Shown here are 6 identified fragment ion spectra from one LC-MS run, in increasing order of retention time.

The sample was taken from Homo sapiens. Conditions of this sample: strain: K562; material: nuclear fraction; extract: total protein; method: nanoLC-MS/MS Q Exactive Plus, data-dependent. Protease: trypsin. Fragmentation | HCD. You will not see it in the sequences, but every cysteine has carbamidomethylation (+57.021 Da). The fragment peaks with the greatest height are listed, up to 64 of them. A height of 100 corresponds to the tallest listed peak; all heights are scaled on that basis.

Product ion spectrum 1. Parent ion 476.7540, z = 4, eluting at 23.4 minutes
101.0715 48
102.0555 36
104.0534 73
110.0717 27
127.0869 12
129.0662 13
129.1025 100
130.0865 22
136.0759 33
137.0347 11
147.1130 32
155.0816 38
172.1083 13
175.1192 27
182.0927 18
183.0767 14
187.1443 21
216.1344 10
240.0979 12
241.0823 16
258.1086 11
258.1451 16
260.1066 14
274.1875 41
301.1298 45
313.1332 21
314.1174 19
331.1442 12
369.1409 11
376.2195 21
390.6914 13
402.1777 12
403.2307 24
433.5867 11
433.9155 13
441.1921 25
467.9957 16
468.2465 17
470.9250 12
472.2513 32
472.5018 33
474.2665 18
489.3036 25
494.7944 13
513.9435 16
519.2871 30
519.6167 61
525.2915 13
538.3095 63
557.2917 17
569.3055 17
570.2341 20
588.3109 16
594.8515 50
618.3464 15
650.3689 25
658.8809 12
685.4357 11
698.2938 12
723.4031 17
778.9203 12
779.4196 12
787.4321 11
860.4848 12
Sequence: QAMQEQLSKNKELTQK
Match confidence: 99%
Modifications: none; Elemental formula: C79H138N24O28S; Backbone bonds with an ion: 11 of 15
Assigned peaks:
101.0715 48 a1
102.0555 36 E immonium
104.0534 73 M immonium
110.0717 27 unknown
127.0869 12 unknown
129.0662 13 unknown
129.1025 100 y1-H2O
130.0865 22 y1-NH3
136.0759 33 unknown
137.0347 11 unknown
147.1130 32 y1
155.0816 38 unknown
172.1083 13 a2
175.1192 27 unknown
182.0927 18 b2-H2O
183.0767 14 b2-NH3
187.1443 21 unknown
216.1344 10 internal-SK
240.0979 12 internal-QE-H2O
241.0823 16 unknown
258.1086 11 internal-QE
258.1451 16 y2-NH3
260.1066 14 internal-MQ
274.1875 41 unknown
301.1298 45 unknown
313.1332 21 b3-H2O
314.1174 19 b3-NH3
331.1442 12 b3
369.1409 11 unknown
376.2195 21 y3
390.6914 13 unknown
402.1777 12 unknown
403.2307 24 unknown
433.5867 11 unknown
433.9155 13 unknown
441.1921 25 b4-H2O
467.9957 16 unknown
468.2465 17 unknown
470.9250 12 unknown
472.2513 32 parent-H2O++++
472.5018 33 parent-NH3++++
474.2665 18 unknown
489.3036 25 y4
494.7944 13 y8++
513.9435 16 unknown
519.2871 30 unknown
519.6167 61 unknown
525.2915 13 y13+++
538.3095 63 y9++
557.2917 17 unknown
569.3055 17 unknown
570.2341 20 b5-H2O
588.3109 16 unknown
594.8515 50 y10++
618.3464 15 y5
650.3689 25 y11-NH3++
658.8809 12 y11++
685.4357 11 unknown
698.2938 12 b6-H2O
723.4031 17 y12++
778.9203 12 y13-NH3++
779.4196 12 y13-NH3++ isotope
787.4321 11 y13++
860.4848 12 y7

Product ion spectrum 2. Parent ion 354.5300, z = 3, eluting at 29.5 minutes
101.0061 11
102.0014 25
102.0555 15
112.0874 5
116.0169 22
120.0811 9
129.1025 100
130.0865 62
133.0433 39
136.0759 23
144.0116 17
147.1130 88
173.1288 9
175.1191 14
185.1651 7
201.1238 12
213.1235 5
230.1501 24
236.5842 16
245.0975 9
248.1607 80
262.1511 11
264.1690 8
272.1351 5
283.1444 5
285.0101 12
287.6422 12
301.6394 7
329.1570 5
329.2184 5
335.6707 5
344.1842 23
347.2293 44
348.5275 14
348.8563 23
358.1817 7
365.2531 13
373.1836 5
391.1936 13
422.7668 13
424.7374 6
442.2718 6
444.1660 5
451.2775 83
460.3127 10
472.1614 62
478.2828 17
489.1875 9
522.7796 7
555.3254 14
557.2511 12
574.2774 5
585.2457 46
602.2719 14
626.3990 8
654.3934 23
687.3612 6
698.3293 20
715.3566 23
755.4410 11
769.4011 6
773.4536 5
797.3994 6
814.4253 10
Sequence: CGDRLLVTK
Match confidence: 99%
Modifications: only the fixed ones; Elemental formula: C44H80N14O14S; Backbone bonds with an ion: 8 of 8
Assigned peaks:
101.0061 11 unknown
102.0014 25 unknown
102.0555 15 unknown
112.0874 5 R-NH3 immonium
116.0169 22 unknown
120.0811 9 unknown
129.1025 100 y1-H2O
130.0865 62 y1-NH3
133.0433 39 a1
136.0759 23 unknown
144.0116 17 unknown
147.1130 88 y1
173.1288 9 internal-VT-CO
175.1191 14 unknown
185.1651 7 unknown
201.1238 12 internal-VT
213.1235 5 unknown
230.1501 24 y2-H2O
236.5842 16 b4-NH3++
245.0975 9 b4++
248.1607 80 y2
262.1511 11 unknown
264.1690 8 unknown
272.1351 5 internal-DR
283.1444 5 unknown
285.0101 12 unknown
287.6422 12 unknown
301.6394 7 b5++
329.1570 5 internal-GDR
329.2184 5 y3-H2O
335.6707 5 unknown
344.1842 23 unknown
347.2293 44 y3
348.5275 14 parent-H2O+++
348.8563 23 parent-NH3+++
358.1817 7 b6++
365.2531 13 y6++
373.1836 5 unknown
391.1936 13 unknown
422.7668 13 y7++
424.7374 6 unknown
442.2718 6 y8-H2O++
444.1660 5 unknown
451.2775 83 y8++
460.3127 10 y4
472.1614 62 b4-NH3
478.2828 17 unknown
489.1875 9 b4
522.7796 7 unknown
555.3254 14 unknown
557.2511 12 unknown
574.2774 5 a5
585.2457 46 b5-NH3
602.2719 14 b5
626.3990 8 unknown
654.3934 23 unknown
687.3612 6 a6
698.3293 20 b6-NH3
715.3566 23 b6
755.4410 11 unknown
769.4011 6 unknown
773.4536 5 unknown
797.3994 6 b7-NH3
814.4253 10 b7

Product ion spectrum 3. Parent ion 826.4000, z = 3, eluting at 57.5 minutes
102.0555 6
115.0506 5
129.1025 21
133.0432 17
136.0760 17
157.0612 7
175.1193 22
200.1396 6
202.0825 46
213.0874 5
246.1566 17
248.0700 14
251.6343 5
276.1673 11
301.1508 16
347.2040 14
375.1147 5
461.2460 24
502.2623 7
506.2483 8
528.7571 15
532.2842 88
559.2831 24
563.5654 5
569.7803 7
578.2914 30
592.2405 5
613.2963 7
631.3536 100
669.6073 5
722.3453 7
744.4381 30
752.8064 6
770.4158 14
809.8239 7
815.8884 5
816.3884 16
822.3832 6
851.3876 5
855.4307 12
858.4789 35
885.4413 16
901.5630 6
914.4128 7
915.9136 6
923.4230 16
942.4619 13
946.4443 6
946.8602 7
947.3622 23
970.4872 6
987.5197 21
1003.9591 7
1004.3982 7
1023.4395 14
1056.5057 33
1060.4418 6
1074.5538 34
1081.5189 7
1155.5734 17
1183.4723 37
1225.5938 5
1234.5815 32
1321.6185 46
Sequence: SNVGKGNIDGNVSCSENLVANTAR with an M+1 precursor
Match confidence: 90%
Modifications: only the fixed ones; Elemental formula: C98H166N34O39S; Backbone bonds with an ion: 18 of 23
Assigned peaks:
102.0555 6 E immonium
115.0506 5 unknown
129.1025 21 unknown
133.0432 17 C(cam) immonium
136.0760 17 unknown
157.0612 7 unknown
175.1193 22 y1
200.1396 6 unknown
202.0825 46 b2
213.0874 5 unknown
246.1566 17 y2
248.0700 14 internal-SC
251.6343 5 unknown
276.1673 11 unknown
301.1508 16 b3
347.2040 14 y3
375.1147 5 unknown
461.2460 24 y4
502.2623 7 unknown
506.2483 8 unknown
528.7571 15 b11++
532.2842 88 y5
559.2831 24 unknown
563.5654 5 unknown
569.7803 7 b12-NH3++
578.2914 30 b12++
592.2405 5 unknown
613.2963 7 b13-NH3++
631.3536 100 y6
669.6073 5 unknown
722.3453 7 unknown
744.4381 30 y7
752.8064 6 unknown
770.4158 14 b8
809.8239 7 unknown
815.8884 5 unknown
816.3884 16 unknown
822.3832 6 unknown
851.3876 5 unknown
855.4307 12 unknown
858.4789 35 y8
885.4413 16 b9
901.5630 6 unknown
914.4128 7 b18-H2O++
915.9136 6 unknown
923.4230 16 b18++
942.4619 13 b10
946.4443 6 unknown
946.8602 7 unknown
947.3622 23 unknown
970.4872 6 y9-NH3
987.5197 21 y9
1003.9591 7 unknown
1004.3982 7 unknown
1023.4395 14 unknown
1056.5057 33 b11
1060.4418 6 unknown
1074.5538 34 y10
1081.5189 7 unknown
1155.5734 17 b12
1183.4723 37 unknown
1225.5938 5 unknown
1234.5815 32 y11
1321.6185 46 y12

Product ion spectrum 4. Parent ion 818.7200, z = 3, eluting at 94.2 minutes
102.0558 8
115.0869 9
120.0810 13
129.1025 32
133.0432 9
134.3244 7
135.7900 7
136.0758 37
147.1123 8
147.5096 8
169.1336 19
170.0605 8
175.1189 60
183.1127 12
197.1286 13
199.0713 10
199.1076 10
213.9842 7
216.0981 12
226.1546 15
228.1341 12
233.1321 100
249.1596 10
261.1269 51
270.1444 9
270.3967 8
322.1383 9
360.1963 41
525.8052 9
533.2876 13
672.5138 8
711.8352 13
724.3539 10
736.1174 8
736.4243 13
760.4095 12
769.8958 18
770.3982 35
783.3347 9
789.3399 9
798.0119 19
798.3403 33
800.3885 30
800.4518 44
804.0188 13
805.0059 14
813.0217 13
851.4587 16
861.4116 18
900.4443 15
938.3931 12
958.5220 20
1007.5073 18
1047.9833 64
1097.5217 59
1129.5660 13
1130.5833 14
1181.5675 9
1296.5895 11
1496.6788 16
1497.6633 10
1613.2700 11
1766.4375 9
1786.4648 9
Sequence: M[Oxidation]IVCVNPKAEDYEENLQVMR
Match confidence: 90%
Modifications: oxidation on M1; Elemental formula: C103H168N28O35S3; Backbone bonds with an ion: 9 of 19
Assigned peaks:
102.0558 8 E immonium
115.0869 9 unknown
120.0810 13 unknown
129.1025 32 unknown
133.0432 9 C(cam) immonium
134.3244 7 unknown
135.7900 7 unknown
136.0758 37 Y immonium
147.1123 8 unknown
147.5096 8 unknown
169.1336 19 unknown
170.0605 8 unknown
175.1189 60 y1
183.1127 12 unknown
197.1286 13 b2-CH4SO
199.0713 10 unknown
199.1076 10 unknown
213.9842 7 unknown
216.0981 12 unknown
226.1546 15 internal-PK
228.1341 12 internal-NL
233.1321 100 a2
249.1596 10 unknown
261.1269 51 b2
270.1444 9 unknown
270.3967 8 unknown
322.1383 9 unknown
360.1963 41 b3
525.8052 9 unknown
533.2876 13 y4
672.5138 8 unknown
711.8352 13 unknown
724.3539 10 unknown
736.1174 8 unknown
736.4243 13 unknown
760.4095 12 y6
769.8958 18 unknown
770.3982 35 unknown
783.3347 9 unknown
789.3399 9 unknown
798.0119 19 unknown
798.3403 33 unknown
800.3885 30 unknown
800.4518 44 unknown
804.0188 13 unknown
805.0059 14 unknown
813.0217 13 unknown
851.4587 16 unknown
861.4116 18 y14++
900.4443 15 unknown
938.3931 12 unknown
958.5220 20 unknown
1007.5073 18 unknown
1047.9833 64 y17++
1097.5217 59 y18++
1129.5660 13 unknown
1130.5833 14 unknown
1181.5675 9 y9
1296.5895 11 y10
1496.6788 16 y12
1497.6633 10 unknown
1613.2700 11 unknown
1766.4375 9 unknown
1786.4648 9 unknown

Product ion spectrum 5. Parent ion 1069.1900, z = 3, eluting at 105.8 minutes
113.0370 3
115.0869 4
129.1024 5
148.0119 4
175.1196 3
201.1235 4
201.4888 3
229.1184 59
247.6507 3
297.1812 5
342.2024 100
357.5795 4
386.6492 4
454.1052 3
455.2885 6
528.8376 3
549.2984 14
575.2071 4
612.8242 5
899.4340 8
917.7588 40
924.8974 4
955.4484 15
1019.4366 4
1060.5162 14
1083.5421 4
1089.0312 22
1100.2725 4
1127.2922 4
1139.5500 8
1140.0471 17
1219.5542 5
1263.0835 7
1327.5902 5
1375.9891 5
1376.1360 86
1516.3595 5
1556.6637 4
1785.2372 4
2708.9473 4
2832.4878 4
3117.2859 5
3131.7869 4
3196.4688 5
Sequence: DLLLPESCTGPPQGQMEGAGAPGRGASEGLPR
Match confidence: 90%
Modifications: only the fixed ones; Elemental formula: C133H217N41O47S2; Backbone bonds with an ion: 12 of 31
Assigned peaks:
113.0370 3 unknown
115.0869 4 unknown
129.1024 5 unknown
148.0119 4 unknown
175.1196 3 y1
201.1235 4 a2
201.4888 3 unknown
229.1184 59 b2
247.6507 3 unknown
297.1812 5 unknown
342.2024 100 b3
357.5795 4 unknown
386.6492 4 unknown
454.1052 3 unknown
455.2885 6 b4
528.8376 3 unknown
549.2984 14 unknown
575.2071 4 unknown
612.8242 5 y13++
899.4340 8 y19++
917.7588 40 unknown
924.8974 4 unknown
955.4484 15 y29+++
1019.4366 4 unknown
1060.5162 14 y22++
1083.5421 4 unknown
1089.0312 22 y23++
1100.2725 4 unknown
1127.2922 4 unknown
1139.5500 8 y24++
1140.0471 17 y24++ isotope
1219.5542 5 y25++
1263.0835 7 y26++
1327.5902 5 y27++
1375.9891 5 unknown
1376.1360 86 y28++
1516.3595 5 unknown
1556.6637 4 unknown
1785.2372 4 unknown
2708.9473 4 unknown
2832.4878 4 unknown
3117.2859 5 unknown
3131.7869 4 unknown
3196.4688 5 unknown

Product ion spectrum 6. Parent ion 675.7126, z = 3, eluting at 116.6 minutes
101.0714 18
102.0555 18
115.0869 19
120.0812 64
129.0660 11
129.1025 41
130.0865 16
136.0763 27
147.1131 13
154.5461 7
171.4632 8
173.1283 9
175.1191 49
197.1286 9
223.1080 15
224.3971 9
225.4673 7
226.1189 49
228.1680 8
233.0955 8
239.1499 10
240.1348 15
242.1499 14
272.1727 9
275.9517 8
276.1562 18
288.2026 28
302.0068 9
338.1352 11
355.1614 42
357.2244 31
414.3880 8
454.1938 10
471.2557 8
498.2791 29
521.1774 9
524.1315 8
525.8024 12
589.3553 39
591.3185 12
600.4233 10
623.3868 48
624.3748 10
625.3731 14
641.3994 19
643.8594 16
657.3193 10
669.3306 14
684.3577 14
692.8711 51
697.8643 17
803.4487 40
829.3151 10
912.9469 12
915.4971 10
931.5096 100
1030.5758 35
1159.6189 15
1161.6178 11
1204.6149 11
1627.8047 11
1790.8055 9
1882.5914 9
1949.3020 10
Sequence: QKIASLPQEVQDVSLLEK
Match confidence: 90%
Modifications: none; Elemental formula: C89H153N23O30; Backbone bonds with an ion: 8 of 17
Assigned peaks:
101.0714 18 a1
102.0555 18 E immonium
115.0869 19 unknown
120.0812 64 b2-H2O++
129.0660 11 unknown
129.1025 41 y1-H2O
130.0865 16 y1-NH3
136.0763 27 unknown
147.1131 13 y1
154.5461 7 unknown
171.4632 8 unknown
173.1283 9 unknown
175.1191 49 unknown
197.1286 9 unknown
223.1080 15 unknown
224.3971 9 unknown
225.4673 7 unknown
226.1189 49 internal-PQ
228.1680 8 unknown
233.0955 8 unknown
239.1499 10 b2-H2O
240.1348 15 b2-NH3
242.1499 14 unknown
272.1727 9 unknown
275.9517 8 unknown
276.1562 18 y2
288.2026 28 unknown
302.0068 9 unknown
338.1352 11 unknown
355.1614 42 internal-PQE
357.2244 31 unknown
414.3880 8 unknown
454.1938 10 unknown
471.2557 8 unknown
498.2791 29 b9++
521.1774 9 unknown
524.1315 8 unknown
525.8024 12 unknown
589.3553 39 y5
591.3185 12 unknown
600.4233 10 unknown
623.3868 48 b6-H2O
624.3748 10 b6-NH3
625.3731 14 unknown
641.3994 19 b6
643.8594 16 unknown
657.3193 10 unknown
669.3306 14 unknown
684.3577 14 y12-NH3++
692.8711 51 y12++
697.8643 17 unknown
803.4487 40 y7
829.3151 10 unknown
912.9469 12 unknown
915.4971 10 unknown
931.5096 100 y8
1030.5758 35 y9
1159.6189 15 y10
1161.6178 11 unknown
1204.6149 11 unknown
1627.8047 11 unknown
1790.8055 9 unknown
1882.5914 9 unknown
1949.3020 10 unknown